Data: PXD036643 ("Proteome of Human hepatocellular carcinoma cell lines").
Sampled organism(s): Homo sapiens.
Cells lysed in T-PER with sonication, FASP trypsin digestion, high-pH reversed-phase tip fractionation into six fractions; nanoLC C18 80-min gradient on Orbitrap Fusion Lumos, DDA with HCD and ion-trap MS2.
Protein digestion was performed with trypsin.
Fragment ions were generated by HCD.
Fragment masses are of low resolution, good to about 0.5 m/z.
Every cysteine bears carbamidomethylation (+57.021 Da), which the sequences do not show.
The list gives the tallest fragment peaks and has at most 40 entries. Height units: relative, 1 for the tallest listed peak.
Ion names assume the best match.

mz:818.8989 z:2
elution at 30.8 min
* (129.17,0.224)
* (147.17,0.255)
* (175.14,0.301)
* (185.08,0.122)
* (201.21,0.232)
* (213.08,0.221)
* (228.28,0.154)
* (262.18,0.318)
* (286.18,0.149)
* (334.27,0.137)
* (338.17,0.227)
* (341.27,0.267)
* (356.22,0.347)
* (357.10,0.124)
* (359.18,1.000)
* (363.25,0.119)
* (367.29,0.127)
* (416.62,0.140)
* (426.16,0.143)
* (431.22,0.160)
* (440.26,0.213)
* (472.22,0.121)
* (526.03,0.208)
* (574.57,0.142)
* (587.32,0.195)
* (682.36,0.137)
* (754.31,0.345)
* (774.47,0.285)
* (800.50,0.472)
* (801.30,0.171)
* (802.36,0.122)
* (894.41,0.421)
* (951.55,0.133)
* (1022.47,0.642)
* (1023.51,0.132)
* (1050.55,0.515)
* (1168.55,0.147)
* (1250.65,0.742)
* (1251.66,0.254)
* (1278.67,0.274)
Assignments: y1 = 147.17, y2 = 262.18, y3 = 359.18, y5 = 587.32, y11 = 1168.55, b3 = 356.22, b6 = 682.36, b8 = 894.41, b9 = 951.55, b10 = 1050.55, b10^2+ = 526.03, b11^2+ = 574.57, b12 = 1278.67, y1-H2O = 129.17, y3-H2O = 341.27, y4-H2O = 472.22, y7-H2O^2+ = 363.25, b2-H2O = 201.21, b3-H2O = 338.17, a12 = 1250.65
Ranked matches:
1. MSHLGRPDGVPMPDK: 99%
Elemental formula: C69H113N21O21S2
Theoretical neutral mass: 1635.7861 Da
Explained intensity: 58%
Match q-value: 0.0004
Termini: one end was not made by the enzyme
Order not shown by the fragments: M1-H3, G5-R6, P7-D8